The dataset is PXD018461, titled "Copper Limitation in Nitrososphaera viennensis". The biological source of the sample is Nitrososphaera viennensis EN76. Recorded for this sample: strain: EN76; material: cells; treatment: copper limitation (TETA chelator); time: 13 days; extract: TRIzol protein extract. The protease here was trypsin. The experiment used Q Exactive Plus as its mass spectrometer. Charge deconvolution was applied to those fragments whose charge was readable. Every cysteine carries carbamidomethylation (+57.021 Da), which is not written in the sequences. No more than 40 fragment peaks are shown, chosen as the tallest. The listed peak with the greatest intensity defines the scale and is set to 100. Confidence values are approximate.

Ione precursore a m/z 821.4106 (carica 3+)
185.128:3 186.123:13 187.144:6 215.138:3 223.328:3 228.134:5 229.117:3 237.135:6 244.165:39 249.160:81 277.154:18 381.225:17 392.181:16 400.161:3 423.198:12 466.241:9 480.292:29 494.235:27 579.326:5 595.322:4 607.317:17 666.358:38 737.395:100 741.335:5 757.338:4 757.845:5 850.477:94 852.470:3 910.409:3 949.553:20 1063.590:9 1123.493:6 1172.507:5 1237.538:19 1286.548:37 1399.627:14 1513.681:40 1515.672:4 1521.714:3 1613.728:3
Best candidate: YIDAYFHDFGGLNVLAADVHPK, probability 0.99
Modified residues: none
Theoretical neutral mass: 2461.2066 Da
Precursor error: +1.3 ppm
Intensity explained: 83%
Bond coverage: 14 of 21
Species: Nitrososphaera viennensis
Observed mass: 2461.210 Da
Residues whose order the peaks leave open: Y1-I2, A4-H7, D8-F9, P21-K22
Peak assignments: {"244.17": "y(2)+", "381.23": "y(3)+", "480.29": "y(4)+", "595.32": "y(5)+", "666.36": "y(6)+", "737.40": "y(7)+", "850.48": "y(8)+", "949.55": "y(9)+", "1063.59": "y(10)+", "277.15": "b(2)+", "392.18": "b(3)+", "910.41": "b(7)+", "1172.51": "b(9)+", "1286.55": "b(11)+", "1399.63": "b(12)+", "1513.68": "b(13)+", "757.34": "b(13)++", "249.16": "a(2)+", "185.13": "int(LA)", "228.13": "int(LN)", "229.12": "int(ID)", "237.14": "int(VH)", "400.16": "int(FHD)", "423.20": "int(ADVH)", "757.85": "b(13)++ iso1"}